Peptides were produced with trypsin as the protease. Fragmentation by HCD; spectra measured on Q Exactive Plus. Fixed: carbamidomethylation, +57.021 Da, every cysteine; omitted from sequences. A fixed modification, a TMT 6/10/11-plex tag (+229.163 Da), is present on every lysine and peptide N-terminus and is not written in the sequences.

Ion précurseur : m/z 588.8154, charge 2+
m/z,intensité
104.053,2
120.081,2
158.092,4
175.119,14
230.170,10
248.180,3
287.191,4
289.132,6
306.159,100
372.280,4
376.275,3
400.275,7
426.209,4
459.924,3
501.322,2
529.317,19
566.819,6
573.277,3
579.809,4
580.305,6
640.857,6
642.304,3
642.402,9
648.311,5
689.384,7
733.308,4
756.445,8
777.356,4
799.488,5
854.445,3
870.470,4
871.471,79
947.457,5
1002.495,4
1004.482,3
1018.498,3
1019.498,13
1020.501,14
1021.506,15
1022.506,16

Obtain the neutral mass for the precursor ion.
1175.616 Da. Working: subtract the proton mass 1.00728 from the m/z, then multiply by 2.

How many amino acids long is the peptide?
Residue count: 8.

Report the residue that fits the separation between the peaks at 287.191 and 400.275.
The residue matching the gap of 113.084 is leucine or isoleucine (L/I), residue mass 113.084.

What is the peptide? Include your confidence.
GIELNDMR
Confidence: 99%

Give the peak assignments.
M immonium (104.053); y1-NH3 (158.092); y1 (175.119); intact tag (230.170); b1 (287.191); y2-NH3 (289.132); y2 (306.159); a2 (372.280); b2 (400.275); a3 (501.322); b3 (529.317); parent-H2O^2 (579.809); parent-NH3^2 (580.305); b4 (642.402); y5 (648.311); b5 (756.445); y6 (777.356); b6-NH3 (854.445); b6 (871.471)

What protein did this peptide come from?
Large ribosomal subunit protein mL67 (CTHT_0022730, G0S4G5, Chaetomium thermophilum), residues 172 to 179.

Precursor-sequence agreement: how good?
Taking 588.8159 as the calculated m/z, the error equals -0.8 ppm.